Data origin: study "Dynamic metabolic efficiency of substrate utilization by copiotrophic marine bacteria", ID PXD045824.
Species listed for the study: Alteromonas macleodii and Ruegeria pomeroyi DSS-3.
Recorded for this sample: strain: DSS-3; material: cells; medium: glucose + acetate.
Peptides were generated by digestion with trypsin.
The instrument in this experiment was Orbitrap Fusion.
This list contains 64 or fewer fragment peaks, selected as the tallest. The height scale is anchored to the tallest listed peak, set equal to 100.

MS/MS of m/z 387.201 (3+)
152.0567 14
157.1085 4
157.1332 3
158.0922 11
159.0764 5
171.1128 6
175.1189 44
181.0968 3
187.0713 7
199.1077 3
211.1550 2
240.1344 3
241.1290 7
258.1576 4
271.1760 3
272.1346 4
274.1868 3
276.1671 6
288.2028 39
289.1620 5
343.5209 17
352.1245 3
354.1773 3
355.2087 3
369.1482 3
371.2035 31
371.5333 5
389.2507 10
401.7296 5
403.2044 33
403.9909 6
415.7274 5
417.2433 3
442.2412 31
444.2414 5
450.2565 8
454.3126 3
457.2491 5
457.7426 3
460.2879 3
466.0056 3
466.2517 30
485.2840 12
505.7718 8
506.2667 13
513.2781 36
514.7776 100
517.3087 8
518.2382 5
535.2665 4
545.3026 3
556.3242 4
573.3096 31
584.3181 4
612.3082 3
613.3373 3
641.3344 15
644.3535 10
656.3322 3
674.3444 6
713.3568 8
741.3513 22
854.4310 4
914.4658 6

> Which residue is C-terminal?
R, arginine.

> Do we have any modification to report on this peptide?
No, none.

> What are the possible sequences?
MPTREQEIR, 0.99

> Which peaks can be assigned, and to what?
y(1)-H2O 157.1085; y(1)-NH3 158.0922; internal PT-CO 171.1128; y(1) 175.1189; internal PT-H2O 181.0968; internal PT 199.1077; internal TR 258.1576; y(2)-NH3 271.1760; y(2) 288.2028; y(8)^3+ 343.5209; internal PTR 355.2087; y(6)^2+ 415.7274; y(3) 417.2433; y(7)-H2O^2+ 457.2491; y(7)-NH3^2+ 457.7426; y(7)^2+ 466.2517; y(8)-H2O^2+ 505.7718; y(8)-NH3^2+ 506.2667; y(8)^2+ 514.7776; y(4) 545.3026; internal PTREQ 612.3082; y(5)-H2O 656.3322; y(5) 674.3444; internal PTREQE 741.3513; y(7)-NH3 914.4658
Likely co-fragmented peptide: RVDAAAGLNNR, 3+, precursor 386.21. Ions: y(2) 289.1620; b(3) 371.2035; y(3) 403.2044; b(4) 442.2412; b(5) 513.2781; y(5) 573.3096; b(6) 584.3181; b(7) 641.3344